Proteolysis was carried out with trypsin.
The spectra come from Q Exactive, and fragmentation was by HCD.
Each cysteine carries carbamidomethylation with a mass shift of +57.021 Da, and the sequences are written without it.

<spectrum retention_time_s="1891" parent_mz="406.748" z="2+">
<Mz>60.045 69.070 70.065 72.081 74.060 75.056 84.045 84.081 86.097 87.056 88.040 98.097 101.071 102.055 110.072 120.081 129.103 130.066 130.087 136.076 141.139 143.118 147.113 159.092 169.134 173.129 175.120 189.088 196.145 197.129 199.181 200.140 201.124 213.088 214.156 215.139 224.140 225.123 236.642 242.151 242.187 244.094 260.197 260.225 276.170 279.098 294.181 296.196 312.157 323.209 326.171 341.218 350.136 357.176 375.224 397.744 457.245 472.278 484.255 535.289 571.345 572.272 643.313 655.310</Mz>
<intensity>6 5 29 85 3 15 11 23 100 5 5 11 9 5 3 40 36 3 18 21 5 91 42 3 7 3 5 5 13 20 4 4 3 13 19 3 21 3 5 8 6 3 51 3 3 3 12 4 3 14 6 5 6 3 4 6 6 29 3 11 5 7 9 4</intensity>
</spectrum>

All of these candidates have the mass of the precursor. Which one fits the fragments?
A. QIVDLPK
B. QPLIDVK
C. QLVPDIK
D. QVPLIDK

C, peptide QLVPDIK.

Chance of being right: 99%
Annotated peaks:
mz,ion
70.065,immonium P
72.081,immonium V
84.045,immonium Q-NH3
84.081,immonium K-NH3
86.097,immonium L/I
88.040,immonium D
101.071,a1
129.103,y1-H2O
130.087,y1-NH3
147.113,y1
169.134,internal-VP-CO
197.129,internal-VP
213.088,internal-PD
214.156,a2
224.140,b2-H2O
225.123,b2-NH3
236.642,y4^2+
242.151,b2
242.187,y2-H2O
260.197,y2
312.157,internal-VPD
323.209,b3-H2O
326.171,internal-PDI
341.218,b3
375.224,y3
397.744,p-H2O^2+
472.278,y4
535.289,b5-H2O
571.345,y5